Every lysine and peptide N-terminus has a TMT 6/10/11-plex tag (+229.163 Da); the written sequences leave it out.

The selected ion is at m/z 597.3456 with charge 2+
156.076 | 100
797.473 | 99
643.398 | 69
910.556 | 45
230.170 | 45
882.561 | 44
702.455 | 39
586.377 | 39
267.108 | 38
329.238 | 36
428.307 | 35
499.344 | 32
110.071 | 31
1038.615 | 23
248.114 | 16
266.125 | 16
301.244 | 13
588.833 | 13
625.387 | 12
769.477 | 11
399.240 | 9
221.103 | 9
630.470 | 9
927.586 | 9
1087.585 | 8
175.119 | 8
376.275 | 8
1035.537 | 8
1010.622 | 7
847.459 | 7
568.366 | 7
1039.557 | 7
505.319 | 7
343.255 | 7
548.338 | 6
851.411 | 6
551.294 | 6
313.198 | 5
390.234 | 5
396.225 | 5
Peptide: VVASGPGLQH (99%)
Modified residues: only the fixed ones
Calculated monoisotopic mass: 1192.6767 Da
Explained intensity: 81%
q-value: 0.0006
Species: Canis lupus
Precursor neutral mass: 1192.677 Da
Cleavage: one end was not made by the enzyme
Order not shown by the fragments: P6-G7
Ions assigned:
- 156.076: y1
- 551.294: y5
- 329.238: b1
- 428.307: b2
- 499.344: b3
- 586.377: b4
- 643.398: b5
- 797.473: b7
- 910.556: b8
- 1038.615: b9
- 266.125: y2-H2O
- 267.108: y2-NH3
- 568.366: b4-H2O
- 625.387: b5-H2O
- 301.244: a1
- 769.477: a7
- 882.561: a8
- 1010.622: a9
- 588.833: precursor-NH3++
- 396.225: internal PGLQ
- 110.071: immonium H
- 230.170: tag ion

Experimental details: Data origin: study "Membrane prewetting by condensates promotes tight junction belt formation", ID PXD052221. Sample from Canis lupus familiaris. Conditions of this sample: strain: MDCK-II. The protein sample was treated with trypsin for digestion. Instrument of acquisition: Orbitrap Fusion Lumos.